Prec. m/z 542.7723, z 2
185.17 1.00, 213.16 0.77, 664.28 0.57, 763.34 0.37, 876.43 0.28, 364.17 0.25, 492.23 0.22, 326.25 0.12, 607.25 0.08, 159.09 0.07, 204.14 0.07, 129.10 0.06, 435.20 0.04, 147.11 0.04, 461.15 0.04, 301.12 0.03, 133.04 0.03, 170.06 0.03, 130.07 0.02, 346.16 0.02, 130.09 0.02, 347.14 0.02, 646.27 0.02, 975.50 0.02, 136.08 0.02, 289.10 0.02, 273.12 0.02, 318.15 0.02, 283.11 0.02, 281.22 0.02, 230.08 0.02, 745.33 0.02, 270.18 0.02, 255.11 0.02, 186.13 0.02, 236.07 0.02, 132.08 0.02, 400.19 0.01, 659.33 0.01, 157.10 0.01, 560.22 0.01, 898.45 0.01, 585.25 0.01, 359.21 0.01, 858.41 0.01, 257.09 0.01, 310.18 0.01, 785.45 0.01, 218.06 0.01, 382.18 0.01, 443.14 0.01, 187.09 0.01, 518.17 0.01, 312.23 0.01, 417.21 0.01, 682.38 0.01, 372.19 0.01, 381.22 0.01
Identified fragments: y1-H2O at 129.10, y1-NH3 at 130.09, imm Y at 136.08, y1 at 147.11, imm W at 159.09, y2 at 310.18, y3 at 381.22, y6 at 682.38, y8 at 898.45
Likeliest peptide: WSETTVAYK (probable)
Chemical formula: C50H73N11O16; Monoisotopic mass: 1083.5237 Da; Intensity explained: 6%; Bonds covered: 5 of 8; Source protein: Glycerol-3-phosphate dehydrogenase [NAD(+)] (GPD1, Q59XU9); Measured neutral mass: 1083.530 Da; Stretches of unproven order: S2-E3, T4-V6

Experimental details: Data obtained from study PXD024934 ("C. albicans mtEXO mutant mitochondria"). Source organism: Candida albicans. Sample details: material: isolated mitochondria; extract: FASP trypsin digest. Digestion was done with trypsin. MS2 spectra: HCD, acquired on LTQ Orbitrap Elite.